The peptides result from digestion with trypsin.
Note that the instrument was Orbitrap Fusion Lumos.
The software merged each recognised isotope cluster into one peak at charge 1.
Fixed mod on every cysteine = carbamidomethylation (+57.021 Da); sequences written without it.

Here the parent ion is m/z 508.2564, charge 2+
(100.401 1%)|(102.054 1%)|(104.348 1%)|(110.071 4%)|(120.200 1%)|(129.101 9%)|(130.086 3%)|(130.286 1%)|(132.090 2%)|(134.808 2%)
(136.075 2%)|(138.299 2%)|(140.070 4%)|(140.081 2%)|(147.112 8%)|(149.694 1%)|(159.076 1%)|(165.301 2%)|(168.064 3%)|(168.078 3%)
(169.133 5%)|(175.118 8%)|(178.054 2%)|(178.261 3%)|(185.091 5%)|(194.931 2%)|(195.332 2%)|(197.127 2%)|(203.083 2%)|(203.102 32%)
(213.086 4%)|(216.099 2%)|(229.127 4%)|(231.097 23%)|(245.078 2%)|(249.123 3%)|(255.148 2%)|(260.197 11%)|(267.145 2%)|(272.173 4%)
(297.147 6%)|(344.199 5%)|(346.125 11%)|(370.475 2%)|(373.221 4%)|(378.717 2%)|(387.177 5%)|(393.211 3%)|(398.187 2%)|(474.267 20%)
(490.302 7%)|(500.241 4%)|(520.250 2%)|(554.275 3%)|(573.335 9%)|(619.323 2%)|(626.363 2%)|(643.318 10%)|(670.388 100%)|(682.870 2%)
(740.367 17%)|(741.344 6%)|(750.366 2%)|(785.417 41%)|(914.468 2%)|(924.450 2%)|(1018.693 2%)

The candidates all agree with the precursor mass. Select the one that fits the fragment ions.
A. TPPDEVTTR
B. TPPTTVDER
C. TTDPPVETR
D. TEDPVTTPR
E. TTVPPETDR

Option D. The b and y ions that match come to 2 for A, 2 for B, 3 for C, 11 for D and 3 for E.

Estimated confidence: very strong, 99%
Labelled peaks:
imm E 102.054
PV-CO internal 169.133
y1 175.118
PV internal 197.127
a2 203.102
b2-H2O 213.086
y4-NH3^2+ 229.127
b2 231.097
ED internal 245.078
y2-NH3 255.148
y2 272.173
b3 346.125
y3 373.221
y7^2+ 393.211
y4 474.267
y5 573.335
y6 670.388
y7 785.417
y8 914.468